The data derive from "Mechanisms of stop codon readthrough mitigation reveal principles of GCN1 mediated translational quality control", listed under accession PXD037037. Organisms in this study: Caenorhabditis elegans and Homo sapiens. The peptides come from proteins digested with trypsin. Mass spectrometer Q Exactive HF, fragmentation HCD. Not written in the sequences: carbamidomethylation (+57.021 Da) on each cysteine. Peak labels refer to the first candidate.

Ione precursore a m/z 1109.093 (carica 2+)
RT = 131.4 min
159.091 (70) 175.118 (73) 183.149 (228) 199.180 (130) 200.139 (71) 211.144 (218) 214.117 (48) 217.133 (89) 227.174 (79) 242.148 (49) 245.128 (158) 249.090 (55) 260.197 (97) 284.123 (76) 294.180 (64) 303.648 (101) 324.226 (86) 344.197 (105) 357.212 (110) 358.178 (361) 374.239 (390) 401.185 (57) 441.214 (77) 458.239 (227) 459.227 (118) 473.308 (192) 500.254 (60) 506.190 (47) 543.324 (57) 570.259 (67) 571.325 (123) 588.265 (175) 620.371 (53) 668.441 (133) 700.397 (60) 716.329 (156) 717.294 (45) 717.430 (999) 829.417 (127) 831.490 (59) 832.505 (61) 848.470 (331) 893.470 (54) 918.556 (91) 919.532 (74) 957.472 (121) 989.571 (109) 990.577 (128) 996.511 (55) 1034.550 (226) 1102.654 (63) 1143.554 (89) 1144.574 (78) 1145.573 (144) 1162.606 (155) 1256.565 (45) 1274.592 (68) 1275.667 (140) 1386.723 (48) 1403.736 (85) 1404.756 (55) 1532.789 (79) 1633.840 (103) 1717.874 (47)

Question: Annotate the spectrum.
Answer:
- 260.197: y2+
- 374.239: y3+
- 473.308: y4+
- 620.371: y5+
- 717.430: y6+
- 848.470: y7+
- 1034.550: y8+
- 1162.606: y9+
- 1403.736: y11+
- 1532.789: y12+
- 1633.840: y13+
- 227.174: b2+
- 324.226: b3+
- 357.212: y3-NH3+
- 700.397: y6-NH3+
- 1145.573: y9-NH3+
- 1386.723: y11-NH3+
- 199.180: a2+
- 183.149: int(LP-CO)
- 211.144: int(LP)
- 214.117: int(VN)
- 217.133: int(PF-CO)
- 242.148: int(QL)
- 245.128: int(PF)
- 249.090: int(M(ox)T)
- 344.197: int(PFV)
- 358.178: int(PLM(ox))
- 458.239: int(PFVN)
- 459.227: int(PLM(ox)T)
- 506.190: int(M(ox)TEQ)
- 571.325: int(PFVNI)
- 588.265: int(PLM(ox)TE)
- 716.329: int(PLM(ox)TEQ)
- 159.091: imm W

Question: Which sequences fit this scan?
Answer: {"LLPLM(ox)TEQLQWMPFVNIK": 0.99}

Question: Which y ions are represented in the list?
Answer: y2, y3, y4, y5, y6, y7, y8, y9, y11, y12 and y13.

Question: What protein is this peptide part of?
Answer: Coiled-coil domain-containing protein 138 (CCDC138, Q96M89, Homo sapiens), residues 403 to 420.